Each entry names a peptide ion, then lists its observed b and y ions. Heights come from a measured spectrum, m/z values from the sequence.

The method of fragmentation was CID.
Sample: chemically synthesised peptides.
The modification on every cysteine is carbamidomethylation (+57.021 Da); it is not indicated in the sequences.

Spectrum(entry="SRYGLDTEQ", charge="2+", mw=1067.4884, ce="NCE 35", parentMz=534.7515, mz=[244.1404,276.1190,377.1667,397.1956,407.2037,461.7169,464.2252,491.2354,492.1936,577.3093,605.2777,662.2991,692.3362,793.3839,825.3625,922.4265], relInt=[12,8,11,3,6,18,5,2,19,35,3,6,25,26,19,100], ion=["b2","y2","y3","b7++","b3","b8++","b4","y8++","y4","b5","y5","y6","b6","b7","y7","b8"])

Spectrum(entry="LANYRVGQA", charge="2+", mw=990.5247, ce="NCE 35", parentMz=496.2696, mz=[185.1284,218.1135,275.1350,299.1714,347.1876,359.2057,374.2034,387.7165,404.2090,439.7276,451.7458,462.2347,530.3045,618.3358,693.3679,717.4042,774.4257,807.4108,878.4479,902.4843], relInt=[30,5,8,8,1,2,29,3,31,9,100,10,24,43,26,27,13,92,11,1], ion=["b2","y2","y3","b3","y6++","b6++","y4","b7++","y7++","y8++","b8++","b4","y5","b5","y6","b6","b7","y7","y8","b8"])

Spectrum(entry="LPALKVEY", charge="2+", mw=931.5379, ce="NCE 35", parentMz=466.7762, mz=[182.0812,211.1441,282.1812,311.1237,326.1892,361.7078,376.2393,395.2653,410.1922,538.2871,622.4286,651.3712,722.4083,751.4713,819.4611], relInt=[6,5,2,1,1,1,5,1,100,3,1,4,19,9,7], ion=["y1","b2","b3","y2","y5++","y6++","b7++","b4","y3","y4","b6","y5","y6","b7","y7"])

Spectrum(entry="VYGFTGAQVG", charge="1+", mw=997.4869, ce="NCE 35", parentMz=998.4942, mz=[431.2249,532.2725,568.2766,625.2980,679.3409,696.3351,736.3624,824.3937,899.4258,923.4622], relInt=[1,6,2,2,3,13,9,40,1,100], ion=["y5","y6","b5","b6","y7","b7","y8","b8","y9","b9"])

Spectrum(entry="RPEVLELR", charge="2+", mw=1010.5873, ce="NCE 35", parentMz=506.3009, mz=[175.1190,254.1611,288.2030,383.2037,417.2456,428.2504,482.2722,595.3562,629.3981,724.3988,758.4407,837.4828,855.4935], relInt=[12,9,100,5,1,4,3,12,8,91,7,16,19], ion=["y1","b2","y2","b3","y3","y7++","b4","b5","y5","b6","y6","b7","y7"])

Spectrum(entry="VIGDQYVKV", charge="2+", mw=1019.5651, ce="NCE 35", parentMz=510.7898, mz=[213.1598,246.1812,270.1812,345.2496,385.2082,452.2504,461.2556,636.3715,676.3301,751.3985,775.3985,808.4199,903.4935,921.5040], relInt=[23,20,1,3,3,3,9,4,3,3,33,100,5,4], ion=["b2","y2","b3","y3","b4","b8++","y8++","y5","b6","y6","b7","y7","b8","y8"])

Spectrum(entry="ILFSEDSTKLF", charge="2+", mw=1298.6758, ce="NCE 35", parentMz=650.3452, mz=[227.1754,279.1703,374.2438,407.2653,461.2758,508.3130,511.2637,537.2611,567.8057,590.3184,593.8032,595.3450,705.3454,710.3719,792.3774,839.4146,893.4251,926.4465,1021.5201,1073.5150,1134.6041,1186.5990], relInt=[17,31,7,9,3,7,41,35,43,8,2,8,8,16,3,9,16,23,100,50,66,2], ion=["b2","y2","b3","y3","b4","y4","b9++","y9++","b10++","b5","y10++","y5","b6","y6","b7","y7","b8","y8","b9","y9","b10","y10"])

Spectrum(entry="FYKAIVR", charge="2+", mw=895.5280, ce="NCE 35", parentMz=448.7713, mz=[175.1190,229.6579,255.6392,274.1874,293.7054,311.1390,312.1812,361.7154,375.2371,387.2714,439.2340,458.3085,510.2711,586.4035,623.3552,722.4236,749.4669], relInt=[21,1,1,8,31,15,4,4,18,21,100,60,10,82,4,7,3], ion=["y1","y4++","b4++","y2","y5++","b2","b5++","b6++","y6++","y3","b3","y4","b4","y5","b5","b6","y6"])

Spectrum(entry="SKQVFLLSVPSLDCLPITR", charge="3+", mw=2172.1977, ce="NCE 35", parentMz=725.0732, mz=[276.1666,380.2127,389.2507,437.7262,443.2613,452.2686,486.3035,494.2682,501.8028,537.7842,586.3106,590.3297,593.8452,599.3875,635.8448,650.3872,679.3608,703.4138,707.9006,735.9029,759.4182,787.9160,792.4449,816.4978,844.4580,865.9791,874.4451,903.5298,949.5264,979.5426,987.5292,1002.5983,1074.5612,1171.6140,1270.6824], relInt=[1,2,2,2,5,2,29,3,6,2,100,4,5,8,10,6,16,13,10,1,9,5,5,19,9,3,18,9,2,2,3,40,4,33,2], ion=["y2","y6++","y3","y7++","b4","b8++","y4","y8++","b9++","y9++","y10++","b5","b11++","y5","y11++","b12++","y12++","b6","b13++","y13++","y6","b14++","y14++","b7","b15++","y15++","y7","b8","b17++","y17++","y8","b9","y9","y10","y11"])

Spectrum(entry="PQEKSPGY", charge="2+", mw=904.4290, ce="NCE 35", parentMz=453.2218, mz=[182.0812,226.1186,239.1026,242.1317,334.1741,336.1554,340.6661,355.1612,362.6848,404.6954,423.1874,483.2562,551.2824,570.2882,667.3409,680.3250,724.3624,808.3835], relInt=[10,48,5,2,6,45,1,22,16,17,18,13,22,19,2,100,9,20], ion=["y1","b2","y2","b4++","b6++","y3","y6++","b3","b7++","y7++","y4","b4","y5","b5","b6","y6","b7","y7"])

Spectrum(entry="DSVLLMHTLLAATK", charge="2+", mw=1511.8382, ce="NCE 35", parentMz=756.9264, mz=[248.1605,302.1347,319.1976,390.2347,415.2187,427.7584,493.2786,503.3188,505.7706,528.3028,549.8206,562.3126,597.8312,606.3627,616.4028,633.3497,655.8969,659.3433,683.8736,699.4129,717.4505,796.4022,854.5094,897.4499,985.5499,1010.5339,1098.6340,1123.6180,1194.6552,1211.7180,1265.6923,1366.7399], relInt=[4,16,9,13,18,7,9,13,4,24,18,2,16,42,16,4,11,11,11,40,42,16,82,11,100,11,56,24,18,13,13,7], ion=["y2","b3","y3","y4","b4","y8++","y9++","y5","b9++","b5","y10++","b10++","b11++","y11++","y6","b12++","y12++","b6","b13++","y13++","y7","b7","y8","b8","y9","b9","y10","b10","b11","y11","b12","b13"])

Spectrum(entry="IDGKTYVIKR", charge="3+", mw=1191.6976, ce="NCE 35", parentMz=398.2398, mz=[175.1190,208.6526,229.1183,258.1868,286.1397,303.2139,339.6765,389.2107,390.2423,414.2347,416.2980,445.7527,454.2898,482.8005,509.8002,515.2824,540.3140,678.3457,777.4141,779.4774], relInt=[8,2,12,3,1,8,2,26,18,7,11,3,4,66,3,3,100,3,2,3], ion=["y1","y3++","b2","y4++","b3","y2","b6++","b7++","y6++","b4","y3","b8++","y7++","y8++","b9++","b5","y9++","b6","b7","y6"])